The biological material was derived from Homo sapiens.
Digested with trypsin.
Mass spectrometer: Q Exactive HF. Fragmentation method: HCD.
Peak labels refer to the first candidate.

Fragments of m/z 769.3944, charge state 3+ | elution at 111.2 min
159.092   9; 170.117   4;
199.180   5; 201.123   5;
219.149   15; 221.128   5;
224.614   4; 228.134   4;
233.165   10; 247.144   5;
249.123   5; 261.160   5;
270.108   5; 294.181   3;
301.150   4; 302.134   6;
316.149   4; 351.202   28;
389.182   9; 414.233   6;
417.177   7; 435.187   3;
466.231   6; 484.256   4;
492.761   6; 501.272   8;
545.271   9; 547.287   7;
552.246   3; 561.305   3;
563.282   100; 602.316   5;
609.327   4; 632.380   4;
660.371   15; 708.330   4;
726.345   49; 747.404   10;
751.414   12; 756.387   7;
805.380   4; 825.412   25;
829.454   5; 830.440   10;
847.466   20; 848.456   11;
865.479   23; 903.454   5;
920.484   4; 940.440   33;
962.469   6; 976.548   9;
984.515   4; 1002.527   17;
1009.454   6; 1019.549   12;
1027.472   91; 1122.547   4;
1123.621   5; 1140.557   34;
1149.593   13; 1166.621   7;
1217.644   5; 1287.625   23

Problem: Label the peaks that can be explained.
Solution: {"int IS": 201.123, "a2": 219.149, "y4-H2O^2+": 224.614, "int FL-CO": 233.165, "b2": 247.144, "int FL": 261.160, "int PDG": 270.108, "y2": 294.181, "int KGD": 301.150, "int SDV": 302.134, "int DIS": 316.149, "y3": 351.202, "int KGDI": 414.233, "int PDGF": 417.177, "y4": 466.231, "b9-H2O^2+": 501.272, "y5-H2O": 545.271, "b5": 547.287, "y5": 563.282, "a6": 632.380, "b6": 660.371, "y6-H2O": 708.330, "y6": 726.345, "b7": 747.404, "y7": 825.412, "b8-H2O": 830.440, "b8": 848.456, "y8": 940.440, "b9-NH3": 1002.527, "y9-H2O": 1009.454, "b9": 1019.549, "y9": 1027.472, "y10-H2O": 1122.547, "y10": 1140.557, "b10-NH3": 1149.593, "b10": 1166.621, "y11": 1287.625}

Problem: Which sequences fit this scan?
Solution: FVKGDISTK[+43.0058]FLSDVYPDGFK
Probability correct: 0.90

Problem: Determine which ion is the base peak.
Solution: m/z 563.282: y5, the last 5 residues (PDGFK), charge 1+.

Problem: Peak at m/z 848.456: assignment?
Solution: The annotation at m/z 848.456 is b8, which stands for the first 8 residues (FVKGDIST), charge 1+.

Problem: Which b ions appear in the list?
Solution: b2, b5, b6, b7, b8, b9 and b10.